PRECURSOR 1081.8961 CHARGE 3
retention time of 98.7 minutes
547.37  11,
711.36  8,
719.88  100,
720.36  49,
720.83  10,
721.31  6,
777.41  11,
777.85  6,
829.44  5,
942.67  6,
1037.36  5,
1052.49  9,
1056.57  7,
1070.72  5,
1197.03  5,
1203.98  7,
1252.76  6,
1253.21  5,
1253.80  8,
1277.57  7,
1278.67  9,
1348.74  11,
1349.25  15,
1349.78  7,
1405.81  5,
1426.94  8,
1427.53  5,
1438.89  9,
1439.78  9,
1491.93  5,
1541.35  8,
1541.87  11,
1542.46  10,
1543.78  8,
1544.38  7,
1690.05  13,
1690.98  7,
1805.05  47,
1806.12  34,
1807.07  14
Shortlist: {"[+304.2071]-EIPGGALVLVASYDDPGTK[+304.2071]MN[+0.9840]DESR": 0.65, "[+304.2071]-EIPGGALVLVASYDDPGTK[+304.2071]MNDESR isolated at M+1": 0.05}
The extra dalton could be deamidation or an isotope peak.
Measured neutral mass: 3242.666 Da
Ions assigned (top candidate):
547.37  11 b2,
711.36  8 ?,
719.88  100 ?,
720.36  49 y10++,
720.83  10 ?,
721.31  6 ?,
777.41  11 ?,
777.85  6 y11++,
829.44  5 b6,
942.67  6 ?,
1037.36  5 ?,
1052.49  9 ?,
1056.57  7 ?,
1070.72  5 ?,
1197.03  5 ?,
1203.98  7 ?,
1252.76  6 ?,
1253.21  5 ?,
1253.80  8 b10,
1277.57  7 ?,
1278.67  9 ?,
1348.74  11 ?,
1349.25  15 y23++,
1349.78  7 ?,
1405.81  5 y24++,
1426.94  8 ?,
1427.53  5 b22++,
1438.89  9 ?,
1439.78  9 y10,
1491.93  5 b23++,
1541.35  8 ?,
1541.87  11 ?,
1542.46  10 ?,
1543.78  8 ?,
1544.38  7 ?,
1690.05  13 b14,
1690.98  7 b14 M+1,
1805.05  47 b15,
1806.12  34 b15 M+1,
1807.07  14 ?

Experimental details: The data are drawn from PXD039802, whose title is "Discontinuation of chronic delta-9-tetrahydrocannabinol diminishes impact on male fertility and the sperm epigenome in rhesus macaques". Sample: Macaca mulatta. Adult male rhesus macaques consumed daily THC edibles with stepwise dose increases, then stopped THC; each animal served as its own control. Seminal fluid was sampled before THC, at moderate and heavy THC doses, and after discontinuation, and compared by TMT quantitative proteomics. The proteins were cleaved with trypsin. Mass spectrometer: Orbitrap Fusion. Fragment tolerance: 0.5 m/z.